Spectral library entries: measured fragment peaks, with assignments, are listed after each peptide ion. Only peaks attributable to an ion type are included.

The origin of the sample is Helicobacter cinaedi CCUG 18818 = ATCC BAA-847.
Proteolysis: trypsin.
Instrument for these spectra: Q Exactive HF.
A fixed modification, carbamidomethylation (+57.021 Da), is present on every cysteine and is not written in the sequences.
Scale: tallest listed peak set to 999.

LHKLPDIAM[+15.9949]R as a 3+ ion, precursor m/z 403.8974
    110.072/999 = imm(H)
    158.093/189 = y1-NH3
    175.119/643 = y1
    223.155/193 = a2
    251.150/592 = b2
    258.155/190 = y2-CH4SO
    322.155/139 = y2
    329.192/844 = y3-CH4SO
    352.708/196 = b6++
    361.234/207 = b3-H2O
    366.202/144 = y9+++
    379.244/246 = b3
    393.190/558 = y3
    442.277/643 = y4-CH4SO
    454.265/120 = int. KLPD
    492.326/274 = b4
    506.275/220 = y4
    557.303/384 = y5-CH4SO
    621.295/128 = y5
    654.356/422 = y6-CH4SO
    718.356/233 = y6
    767.436/233 = y7-CH4SO
    831.429/159 = y7
Estimated confidence: 0.99

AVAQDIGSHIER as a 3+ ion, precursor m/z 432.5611
    101.071/95 = imm(Q)
    110.072/225 = imm(H)
    143.118/999 = a2
    158.092/49 = y1-NH3
    171.113/278 = b2
    175.119/200 = y1
    200.103/232 = int. AQ
    225.098/172 = int. SH
    240.134/60 = int. IGS-H2O
    244.093/108 = int. QD
    258.145/130 = int. IGS
    277.657/93 = y4++
    287.136/52 = y2-NH3
    304.161/89 = y2
    315.130/310 = int. AQD
    321.172/47 = y5++
    349.683/148 = y6++
    395.204/43 = int. IGSH
    406.228/93 = y7++
    417.245/128 = y3
    463.740/67 = y8++
    518.762/118 = y9-H2O++
    519.256/211 = y9-NH3++
    554.303/125 = y4
    563.288/68 = y10++
    641.338/150 = y5
    698.358/825 = y6
    811.443/313 = y7
    926.469/579 = y8
Estimated confidence: 0.99

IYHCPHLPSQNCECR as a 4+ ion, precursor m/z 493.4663
    101.071/88 = imm(Q)
    102.055/48 = imm(E)
    110.072/274 = imm(H)
    133.043/183 = imm(C(cam))
    136.076/190 = imm(Y)
    158.093/77 = y1-NH3
    175.119/236 = y1
    185.092/98 = int. PS
    235.118/141 = int. PH
    249.159/236 = a2
    251.149/76 = int. HL
    295.140/65 = int. PSQ-H2O
    298.096/147 = int. HC
    301.129/105 = int. YH
    312.614/74 = y4++
    313.152/70 = int. PSQ
    318.123/127 = y2-NH3
    335.149/999 = y2
    348.202/68 = int. PHL
    404.680/409 = b6++
    414.212/177 = b3
    427.193/68 = int. PSQN
    446.182/275 = y3-H2O
    461.224/303 = b7++
    464.191/487 = y3
    508.236/62 = int. CPHL
    509.748/54 = b8++
    510.251/65 = b8++ M+1
    532.204/96 = int. HCPH
    544.260/168 = b9-H2O++
    546.248/49 = b13+++
    553.267/138 = b9++
    574.246/190 = b4
    607.200/49 = y4-NH3
    608.290/64 = b10-H2O++
    617.298/80 = b10++
    624.221/377 = y4
    674.313/58 = b11++
    721.237/155 = y5-NH3
    738.262/194 = y5
    780.359/61 = a6
    808.359/295 = b6
    893.441/133 = a7
    921.442/251 = b7
Estimated confidence: 0.99

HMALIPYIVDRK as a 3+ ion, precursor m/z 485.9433
    110.072/351 = imm(H)
    129.102/349 = y1-H2O
    130.086/48 = y1-NH3
    136.076/231 = imm(Y)
    147.113/80 = y1
    157.133/96 = int. AL-CO
    185.129/67 = int. AL
    203.085/77 = int. MA
    233.128/385 = int. PY-CO
    241.111/56 = a2
    261.123/246 = int. PY
    269.107/433 = b2
    286.187/56 = y2-NH3
    303.214/336 = y2
    316.170/70 = int. MAL
    322.133/250 = b3-H2O
    340.144/453 = b3
    371.205/41 = int. VDR
    374.205/56 = int. IPY
    401.215/47 = y3-NH3
    418.242/173 = y3
    425.233/175 = a4
    445.758/162 = y7++
    453.228/999 = b4
    484.284/44 = int. IVDR
    499.299/32 = y4-H2O
    500.283/43 = y4-NH3
    502.299/299 = y8++
    517.309/710 = y4
    538.318/231 = a5
    566.312/966 = b5
    612.383/47 = y5-H2O
    613.366/45 = y5-NH3
    630.394/837 = y5
    776.432/41 = y6-NH3
    793.456/517 = y6
    826.428/93 = b7
    873.487/32 = y7-NH3
    890.509/507 = y7
Estimated confidence: 0.99

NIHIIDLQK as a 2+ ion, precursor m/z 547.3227
    101.071/132 = imm(Q)
    110.072/844 = imm(H)
    129.102/651 = y1-H2O
    130.086/409 = y1-NH3
    147.113/514 = y1
    200.139/999 = a2
    201.123/61 = int. ID-CO
    223.155/495 = int. IH-CO
    228.135/84 = b2
    229.118/91 = int. ID
    242.149/152 = int. LQ
    251.150/579 = int. IH
    257.161/206 = y2-H2O
    258.145/363 = y2-NH3
    275.171/194 = y2
    342.202/240 = int. IID
    347.183/485 = b3-H2O
    348.165/140 = b3-NH3
    357.176/70 = int. DLQ
    364.235/141 = int. IHI
    365.193/817 = b3
    388.255/384 = y3
    425.245/82 = y7-NH3++
    433.758/631 = y7++
    461.250/89 = b4-NH3
    470.261/82 = int. IDLQ
    478.277/360 = b4
    479.262/603 = int. HIID
    486.257/72 = y4-NH3
    503.282/246 = y4
    538.807/61 = prec-NH3++
    599.340/88 = y5-NH3
    616.366/587 = y5
    689.367/105 = b6-NH3
    706.389/559 = b6
    712.427/69 = y6-NH3
    729.451/574 = y6
    819.469/109 = b7
    849.485/72 = y7-NH3
    866.508/466 = y7
Estimated confidence: 0.99